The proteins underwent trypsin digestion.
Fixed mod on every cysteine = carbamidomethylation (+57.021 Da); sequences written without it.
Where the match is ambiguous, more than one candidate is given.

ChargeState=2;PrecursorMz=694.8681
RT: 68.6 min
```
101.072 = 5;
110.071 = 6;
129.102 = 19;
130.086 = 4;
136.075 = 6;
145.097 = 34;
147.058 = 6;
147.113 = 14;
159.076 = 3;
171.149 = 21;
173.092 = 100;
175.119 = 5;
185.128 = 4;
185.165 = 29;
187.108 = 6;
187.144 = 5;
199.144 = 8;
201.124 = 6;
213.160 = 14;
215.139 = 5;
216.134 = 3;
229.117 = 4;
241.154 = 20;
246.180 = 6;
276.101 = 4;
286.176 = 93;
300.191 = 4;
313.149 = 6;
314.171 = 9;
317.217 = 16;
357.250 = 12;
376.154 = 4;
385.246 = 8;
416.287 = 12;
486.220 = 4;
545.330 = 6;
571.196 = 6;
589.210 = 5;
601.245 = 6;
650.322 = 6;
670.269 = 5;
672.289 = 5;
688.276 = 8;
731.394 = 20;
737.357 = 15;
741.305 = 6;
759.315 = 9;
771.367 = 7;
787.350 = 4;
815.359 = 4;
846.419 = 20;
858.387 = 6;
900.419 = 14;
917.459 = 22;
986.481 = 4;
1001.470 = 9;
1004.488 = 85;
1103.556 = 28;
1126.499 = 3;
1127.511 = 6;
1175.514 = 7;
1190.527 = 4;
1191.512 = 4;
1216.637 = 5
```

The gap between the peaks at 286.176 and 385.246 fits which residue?
Observed 99.070, residue mass 99.068, matched to valine (V).

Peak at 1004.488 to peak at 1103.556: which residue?
The match is valine (V): gap 99.068, residue mass 99.068.

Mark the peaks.
129.102	y1-H2O
130.086	y1-NH3
145.097	a2
147.113	y1
159.076	SA internal
173.092	b2
185.128	AL internal
185.165	LV-CO internal
187.108	VS internal
201.124	EV-CO internal
213.160	LV internal
229.117	EV internal
246.180	y2
286.176	b3
300.191	y3-NH3
317.217	y3
357.250	a4
385.246	b4
416.287	y4
545.330	y5
731.394	y7
846.419	y8
900.419	y9-NH3
917.459	y9
986.481	y10-H2O
1004.488	y10
1103.556	y11
1216.637	y12

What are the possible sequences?
TALVSADGEEVAVK
Reliability: secure